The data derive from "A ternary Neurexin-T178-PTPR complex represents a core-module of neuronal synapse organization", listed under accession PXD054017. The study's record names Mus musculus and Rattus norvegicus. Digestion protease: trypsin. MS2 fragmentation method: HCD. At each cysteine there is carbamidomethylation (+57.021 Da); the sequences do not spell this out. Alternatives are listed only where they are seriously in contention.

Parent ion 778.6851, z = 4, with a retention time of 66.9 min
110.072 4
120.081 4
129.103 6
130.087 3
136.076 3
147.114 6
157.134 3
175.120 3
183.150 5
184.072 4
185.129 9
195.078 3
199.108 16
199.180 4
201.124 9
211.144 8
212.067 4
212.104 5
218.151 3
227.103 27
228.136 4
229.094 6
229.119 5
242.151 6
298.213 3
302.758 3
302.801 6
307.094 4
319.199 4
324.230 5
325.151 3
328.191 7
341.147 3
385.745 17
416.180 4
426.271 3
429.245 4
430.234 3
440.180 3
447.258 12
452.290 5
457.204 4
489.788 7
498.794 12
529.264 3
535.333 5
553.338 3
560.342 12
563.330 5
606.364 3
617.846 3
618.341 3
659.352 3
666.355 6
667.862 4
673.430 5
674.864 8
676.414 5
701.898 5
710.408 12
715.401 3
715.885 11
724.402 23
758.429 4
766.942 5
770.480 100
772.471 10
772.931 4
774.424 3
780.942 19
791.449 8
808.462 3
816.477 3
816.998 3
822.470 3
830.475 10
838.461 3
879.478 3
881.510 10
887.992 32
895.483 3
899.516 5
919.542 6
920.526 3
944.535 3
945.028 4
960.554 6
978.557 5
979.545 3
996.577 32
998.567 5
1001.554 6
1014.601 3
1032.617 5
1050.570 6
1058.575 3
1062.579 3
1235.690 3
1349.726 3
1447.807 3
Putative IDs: {"IAIQHLDKISDNVLVDINNPEPLIQTAK": "99%"}
Chemical formula: C138H231N37O44
Precursor error: +4.4 ppm
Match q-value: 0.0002
Neutral mass: 3110.711 Da
Assigned peaks: 770.480 y7+, 887.992 b16++, 996.577 y9+, 227.103 internal PE, 724.402 b13++, 780.942 b14++, 385.745 y7++, 199.108 internal PE-CO, 498.794 y9++, 560.342 y5+, 447.258 y4+, 715.885 b13-NH3++, 881.510 y8-H2O+, 830.475 b15++, 185.129 b2+, 201.124 y2-NH3+, 211.144 internal PL, 791.449 b7+, 674.864 b12++, 328.191 internal LVD, 489.788 y9-H2O++, 229.094 internal NN, 147.114 y1+, 666.355 b12-NH3++, 919.542 b8+, 242.151 internal IQ, 129.103 y1-H2O+, 1001.554 b18++, 183.150 internal PL-CO, 899.516 y8+, 563.330 b5+, 452.290 internal PLIQ, 673.430 y6+, 676.414 b6+, 212.104 internal NP, 1032.617 b9+, 978.557 y9-H2O+, 324.230 internal PLI, 229.119 internal LD, 416.180 internal SDNV, 319.199 y3+, 429.245 y4-H2O+, 228.136 internal IN, 110.072 imm(H), 457.204 internal DINN, 130.087 y1-NH3+, 1014.601 b9-H2O+, 157.134 a2+, 430.234 y4-NH3+, 1447.807 b13+, 1058.575 b19++, 553.338 internal PLIQT, 774.424 y21+++, 979.545 y9-NH3+, 298.213 b3+, 426.271 b4+, 715.401 b13-H2O++, 218.151 y2+, 341.147 internal NPE, 944.535 b17++, 879.478 b16-NH3++, 617.846 b11++